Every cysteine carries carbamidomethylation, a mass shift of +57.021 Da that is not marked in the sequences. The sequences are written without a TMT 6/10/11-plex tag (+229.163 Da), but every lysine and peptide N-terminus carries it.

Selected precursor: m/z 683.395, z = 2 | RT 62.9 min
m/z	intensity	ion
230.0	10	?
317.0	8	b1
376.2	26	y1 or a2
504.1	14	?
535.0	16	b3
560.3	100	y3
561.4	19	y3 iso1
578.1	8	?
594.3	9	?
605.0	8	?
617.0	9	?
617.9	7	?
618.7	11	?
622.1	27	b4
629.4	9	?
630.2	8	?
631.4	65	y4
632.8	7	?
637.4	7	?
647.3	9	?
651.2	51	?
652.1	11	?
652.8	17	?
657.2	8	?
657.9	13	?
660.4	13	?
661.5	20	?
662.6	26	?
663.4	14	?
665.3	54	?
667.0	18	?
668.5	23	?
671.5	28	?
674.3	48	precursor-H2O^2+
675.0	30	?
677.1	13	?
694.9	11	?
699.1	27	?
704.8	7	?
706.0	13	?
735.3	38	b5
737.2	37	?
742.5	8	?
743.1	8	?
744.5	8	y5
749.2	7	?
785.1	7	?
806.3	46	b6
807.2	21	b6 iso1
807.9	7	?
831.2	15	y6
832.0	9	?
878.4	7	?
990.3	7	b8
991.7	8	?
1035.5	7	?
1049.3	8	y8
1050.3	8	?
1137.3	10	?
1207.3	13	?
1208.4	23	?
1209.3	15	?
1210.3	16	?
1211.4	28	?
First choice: SSMSIAPSK
P(correct): 0.99
Other contenders: none
Modifications: only the fixed ones | Formula: C53[13C]8H106N12[15N]2O18S | Calculated monoisotopic mass: 1364.7739 Da | Intensity explained: 38% | Backbone bonds with an ion: 6 of 8 | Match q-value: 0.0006 | Source protein: Ubiquitin carboxyl-terminal hydrolase 54 (Usp54, Q8BL06) | Residues: 23-31 | Species: Mus musculus | Measured neutral mass: 1364.775 Da

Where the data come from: The study's record names Homo sapiens and Mus musculus. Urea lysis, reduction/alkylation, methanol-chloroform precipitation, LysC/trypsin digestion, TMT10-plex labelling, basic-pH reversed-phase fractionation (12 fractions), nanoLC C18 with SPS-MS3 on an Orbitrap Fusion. Conditions of this sample: material: hippocampus; tmt channels: Ubqln2 knockout and wild type littermates mixed; method: TMT10-plex SPS-MS3, Orbitrap Fusion; fraction: 11. Proteins were subjected to digestion with trypsin. Fragmentation | CID. Expect fragment mass errors of up to 0.5 m/z.